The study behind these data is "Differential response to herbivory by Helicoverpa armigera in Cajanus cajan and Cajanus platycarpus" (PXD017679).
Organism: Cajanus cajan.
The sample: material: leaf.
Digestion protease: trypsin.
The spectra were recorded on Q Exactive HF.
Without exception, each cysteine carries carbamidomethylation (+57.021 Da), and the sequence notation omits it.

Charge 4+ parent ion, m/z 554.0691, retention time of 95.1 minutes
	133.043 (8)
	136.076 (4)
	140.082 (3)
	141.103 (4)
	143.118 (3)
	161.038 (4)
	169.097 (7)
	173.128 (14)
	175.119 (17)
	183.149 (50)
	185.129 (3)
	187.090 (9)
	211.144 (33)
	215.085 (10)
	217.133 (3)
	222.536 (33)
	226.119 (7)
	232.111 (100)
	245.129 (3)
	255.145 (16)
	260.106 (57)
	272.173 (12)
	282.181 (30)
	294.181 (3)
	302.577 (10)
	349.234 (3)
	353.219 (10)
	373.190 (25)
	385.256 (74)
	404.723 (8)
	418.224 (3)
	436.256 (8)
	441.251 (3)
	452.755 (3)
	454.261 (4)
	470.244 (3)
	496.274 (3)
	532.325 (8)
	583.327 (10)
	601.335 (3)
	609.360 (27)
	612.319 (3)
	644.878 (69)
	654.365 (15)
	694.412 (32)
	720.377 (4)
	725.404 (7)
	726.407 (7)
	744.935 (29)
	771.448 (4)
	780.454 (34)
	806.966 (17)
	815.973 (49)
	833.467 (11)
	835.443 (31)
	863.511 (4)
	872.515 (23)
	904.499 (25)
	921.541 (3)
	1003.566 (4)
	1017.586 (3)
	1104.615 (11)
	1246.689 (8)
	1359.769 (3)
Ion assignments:
  133.043 a1
  175.119 y1
  183.149 internal IP-CO
  185.129 internal LA
  211.144 internal IP
  232.111 a2
  255.145 y2-NH3
  260.106 b2
  272.173 y2
  282.181 internal PLA
  353.219 internal PLAA
  373.190 b3
  385.256 y3
  418.224 y7++
  470.244 b4
  496.274 y8++
  583.327 b5
  601.335 y5
  609.360 y10++
  644.878 y11++
  654.365 b6
  694.412 y12++
  720.377 y6-H2O
  725.404 b7
  744.935 y13++
  771.448 y14-H2O++
  780.454 y14++
  806.966 b15++
  815.973 y15++
  835.443 y7
  863.511 y16-H2O++
  872.515 y16++
What it could be:
- CVIPLAATVALIRPHTDIPR, almost certain
Elemental formula: C99H169N29O26S
Theoretical neutral mass: 2212.2514 Da
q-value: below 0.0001
Source protein: Protein transport protein SEC23 (KK1_019844, A0A151U8Q8)
Protein positions: 32-51
Organism: Cajanus cajan
Measured neutral mass: 2212.247 Da
Residues whose order the peaks leave open: C1-V2, P14-H15, T16-D17